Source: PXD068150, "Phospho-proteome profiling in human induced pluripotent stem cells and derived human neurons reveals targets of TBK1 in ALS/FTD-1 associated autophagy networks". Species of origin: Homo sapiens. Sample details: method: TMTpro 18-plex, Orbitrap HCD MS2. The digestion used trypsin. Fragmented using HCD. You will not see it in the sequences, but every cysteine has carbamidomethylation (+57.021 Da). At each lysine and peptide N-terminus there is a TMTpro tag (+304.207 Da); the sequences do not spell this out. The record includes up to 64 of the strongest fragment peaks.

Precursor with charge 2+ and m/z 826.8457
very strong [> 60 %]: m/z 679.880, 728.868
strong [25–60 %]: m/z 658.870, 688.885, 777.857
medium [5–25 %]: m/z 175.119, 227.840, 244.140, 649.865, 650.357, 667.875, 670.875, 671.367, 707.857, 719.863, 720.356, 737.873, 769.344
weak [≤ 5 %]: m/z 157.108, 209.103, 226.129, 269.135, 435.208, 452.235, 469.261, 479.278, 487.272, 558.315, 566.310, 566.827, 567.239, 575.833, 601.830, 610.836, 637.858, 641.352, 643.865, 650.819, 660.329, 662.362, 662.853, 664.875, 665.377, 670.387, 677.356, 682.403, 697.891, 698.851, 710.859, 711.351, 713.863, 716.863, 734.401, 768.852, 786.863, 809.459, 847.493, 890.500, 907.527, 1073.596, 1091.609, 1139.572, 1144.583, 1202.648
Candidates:
1. SSSVS(+79.97)RS(+79.97)RS(+79.97)R	good, 90%
Theoretical neutral mass: 1651.6806 Da
Share of listed intensity explained: 13%
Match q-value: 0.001
Order not fixed by the main ion series: S1-S2, S5-S9
Fragment assignments: 157.11 (y1-18) | 175.12 (y1) | 244.14 (y2-98) | 479.28 (b2) | 566.31 (b3) | 567.24 (y4-98) | 665.38 (b4) | 734.40 (b5-98) | 777.86 (parent-98(2+)) | 890.50 (b6-98)